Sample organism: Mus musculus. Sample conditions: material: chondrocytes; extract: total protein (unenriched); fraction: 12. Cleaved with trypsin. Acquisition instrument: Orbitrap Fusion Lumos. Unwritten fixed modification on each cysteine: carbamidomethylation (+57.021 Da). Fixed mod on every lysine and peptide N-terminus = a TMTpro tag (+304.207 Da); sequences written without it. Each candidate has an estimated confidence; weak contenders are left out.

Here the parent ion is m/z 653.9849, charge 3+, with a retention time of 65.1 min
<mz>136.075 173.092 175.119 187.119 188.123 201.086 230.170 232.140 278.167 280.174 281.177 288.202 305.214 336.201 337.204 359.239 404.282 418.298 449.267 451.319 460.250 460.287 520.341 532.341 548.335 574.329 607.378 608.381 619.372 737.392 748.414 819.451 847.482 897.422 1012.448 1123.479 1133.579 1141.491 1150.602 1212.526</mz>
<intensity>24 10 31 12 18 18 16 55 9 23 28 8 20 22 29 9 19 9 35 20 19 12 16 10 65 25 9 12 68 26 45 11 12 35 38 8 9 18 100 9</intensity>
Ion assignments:
mz,ion
175.119,y1 +R
288.202,y2 +L
359.239,y3 +A
460.287,y4 +T
574.329,y5 +N
737.392,y6 +Y
897.422,y7 +C
1012.448,y8 +D
1141.491,y9 +E
1212.526,y10 +A
449.267,b2 +GS
548.335,b3 +V
619.372,b4 +A
748.414,b5 +E
819.451,b6 +A
1123.479,y9-H2O
520.341,a3
173.092,internal TA
201.086,internal AE
136.075,imm Y
305.214,tag ion
Interpretation: GSVAEAEDCYNTALR, 99%
Precursor mass error: +0.0 ppm
Share of listed intensity explained: 55%
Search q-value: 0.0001
Protein: UDP-N-acetylglucosamine--peptide N-acetylglucosaminyltransferase 110 kDa subunit (Ogt, Q8CGY8)
Order not fixed by the main ion series: G1-S2